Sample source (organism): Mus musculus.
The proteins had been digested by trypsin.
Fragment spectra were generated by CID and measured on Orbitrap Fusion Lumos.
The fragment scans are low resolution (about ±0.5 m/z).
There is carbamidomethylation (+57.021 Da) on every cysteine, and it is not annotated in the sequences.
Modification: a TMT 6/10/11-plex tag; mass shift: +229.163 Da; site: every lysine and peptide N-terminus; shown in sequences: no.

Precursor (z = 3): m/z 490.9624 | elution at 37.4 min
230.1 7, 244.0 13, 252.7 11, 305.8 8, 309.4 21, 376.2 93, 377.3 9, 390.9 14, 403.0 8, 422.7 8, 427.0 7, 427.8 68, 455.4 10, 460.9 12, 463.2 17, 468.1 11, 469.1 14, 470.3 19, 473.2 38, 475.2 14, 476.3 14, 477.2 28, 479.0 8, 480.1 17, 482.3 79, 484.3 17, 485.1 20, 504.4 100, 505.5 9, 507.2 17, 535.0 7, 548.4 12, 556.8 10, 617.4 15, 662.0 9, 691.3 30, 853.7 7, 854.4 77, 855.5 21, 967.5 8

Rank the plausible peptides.
* NLYAYIQK: strong, 95%

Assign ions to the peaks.
252.7 = y2 2+; 309.4 = y3 2+; 376.2 = y1; 377.3 = y1 13C; 390.9 = y4 2+; 427.8 = b5 2+; 475.2 = b6-H2O 2+; 484.3 = b6 2+; 485.1 = p-H2O 3+; 504.4 = y2; 505.5 = y2 13C; 548.4 = b7 2+; 617.4 = y3; 691.3 = b4; 854.4 = b5; 855.5 = b5 13C; 967.5 = b6

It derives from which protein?
Receptor-type tyrosine-protein phosphatase delta (Ptprd, Q64487), residues 1624 to 1631.